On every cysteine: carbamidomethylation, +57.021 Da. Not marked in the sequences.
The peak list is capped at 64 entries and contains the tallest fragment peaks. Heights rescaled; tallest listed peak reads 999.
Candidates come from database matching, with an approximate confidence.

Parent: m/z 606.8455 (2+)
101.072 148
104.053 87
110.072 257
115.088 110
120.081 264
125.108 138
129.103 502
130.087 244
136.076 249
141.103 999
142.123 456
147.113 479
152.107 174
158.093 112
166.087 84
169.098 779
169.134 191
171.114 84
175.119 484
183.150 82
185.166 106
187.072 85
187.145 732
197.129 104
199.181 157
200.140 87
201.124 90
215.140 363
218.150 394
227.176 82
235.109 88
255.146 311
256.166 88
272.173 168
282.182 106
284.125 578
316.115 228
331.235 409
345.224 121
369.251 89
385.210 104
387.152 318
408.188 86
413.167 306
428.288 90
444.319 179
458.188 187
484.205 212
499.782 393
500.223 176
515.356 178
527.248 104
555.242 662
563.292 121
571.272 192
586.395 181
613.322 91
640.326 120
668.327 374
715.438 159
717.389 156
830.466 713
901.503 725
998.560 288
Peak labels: 147.113 [y1 +K]; 218.150 [y2 +A]; 331.235 [y3 +L]; 444.319 [y4 +I]; 515.356 [y5 +A]; 586.395 [y6 +A]; 715.438 [y7 +E]; 830.466 [y8 +D]; 901.503 [y9 +A]; 998.560 [y10 +P]; 499.782 [y10++]; 215.140 [b2 +LT]; 129.103 [y1-H2O]; 130.087 [y1-NH3]; 200.140 [y2-H2O]; 201.124 [y2-NH3]; 197.129 [b2-H2O]; 187.145 [a2]; 256.166 [internal AAI]; 284.125 [internal PAD]; 316.115 [internal ADE]; 369.251 [internal AAIL]; 385.210 [internal EAAI]; 387.152 [internal ADEA]; 413.167 [internal PADE]; 484.205 [internal PADEA]; 555.242 [internal PADEAA]
Call: LTPADEAAILAK [firm]
Modifications: none
Share of listed intensity explained: 54%
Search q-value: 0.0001
Protein match: Succinate dehydrogenase cytochrome b560 subunit (tca-11, Q7S1S2)
Protein positions: 40-51
Taxon: Neurospora crassa
Measured neutral mass: 1211.676 Da
Residues whose order the peaks leave open: L1-T2

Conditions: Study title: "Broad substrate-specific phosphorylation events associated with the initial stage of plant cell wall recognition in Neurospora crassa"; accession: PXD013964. Source organism: Neurospora crassa. Conditions of this sample: strain: FGSC 2489; genotype: wild type; medium: Vogel's salts, pre-grown on 2% sucrose; treatment: D-xylose; dose: 2 mM; time: 2 minute. Digestion: trypsin. Which instrument? Q Exactive.